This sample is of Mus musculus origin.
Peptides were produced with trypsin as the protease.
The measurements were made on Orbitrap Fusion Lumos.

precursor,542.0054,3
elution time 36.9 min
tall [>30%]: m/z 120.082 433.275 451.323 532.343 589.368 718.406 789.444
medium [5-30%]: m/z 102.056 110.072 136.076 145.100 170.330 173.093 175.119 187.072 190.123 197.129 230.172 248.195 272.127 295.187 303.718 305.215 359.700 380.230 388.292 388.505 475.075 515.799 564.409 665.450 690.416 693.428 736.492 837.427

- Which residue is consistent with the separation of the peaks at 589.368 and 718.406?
  A difference of 129.038 is observed; it matches glutamate (E), residue mass 129.043.

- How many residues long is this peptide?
  Length: 10 residues.

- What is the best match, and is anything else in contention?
  (tmtpro)-QVGEAVATLK(tmtpro) (very strong)

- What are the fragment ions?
  Imm-E 102.056
int(AT-28) 145.100
int(AT) 173.093
int(GE) 187.072
whole tag 305.215
b1 433.275
y1 451.323
b2 532.343
y2 564.409
b3 589.368
y3 665.450
a4 690.416
b4 718.406
y4 736.492
b5 789.444

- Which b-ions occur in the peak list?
  b1, b2, b3, b4 and b5.

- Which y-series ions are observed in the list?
  y1, y2, y3 and y4.

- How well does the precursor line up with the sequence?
  Theoretical m/z = 542.0024, thus error = +5.6 ppm.